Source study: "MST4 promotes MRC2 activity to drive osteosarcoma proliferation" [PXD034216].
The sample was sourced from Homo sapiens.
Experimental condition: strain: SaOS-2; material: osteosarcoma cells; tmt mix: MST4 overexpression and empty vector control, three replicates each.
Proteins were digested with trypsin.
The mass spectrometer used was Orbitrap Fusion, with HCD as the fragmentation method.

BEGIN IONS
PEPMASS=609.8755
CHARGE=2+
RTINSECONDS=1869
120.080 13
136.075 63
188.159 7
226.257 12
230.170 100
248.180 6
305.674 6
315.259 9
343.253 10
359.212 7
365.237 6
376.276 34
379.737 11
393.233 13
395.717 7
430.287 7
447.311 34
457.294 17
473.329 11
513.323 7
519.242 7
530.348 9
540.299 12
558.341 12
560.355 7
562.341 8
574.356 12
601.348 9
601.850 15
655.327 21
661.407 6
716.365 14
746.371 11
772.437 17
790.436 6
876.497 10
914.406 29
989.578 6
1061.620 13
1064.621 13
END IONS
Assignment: [+229.1629]-ISQVDAK[+229.1629] [likely, 65%] / [+229.1629]-LSQVDAK[+229.1629] [long shot, 35%]
The sequence fits with Ile and with Leu.
Measured neutral mass: 1217.736 Da
Peak identities for the first candidate: y1 +K[+229.1629] at 376.28; y2 +A at 447.31; y3 +D at 562.34; y4 +V at 661.41; y6 +SQ at 876.50; b1 +[+229.1629]-I at 343.25; b2 +S at 430.29; b3 +Q at 558.34; b5 +VD at 772.44; a1 at 315.26; a3 at 530.35; intact tag at 230.17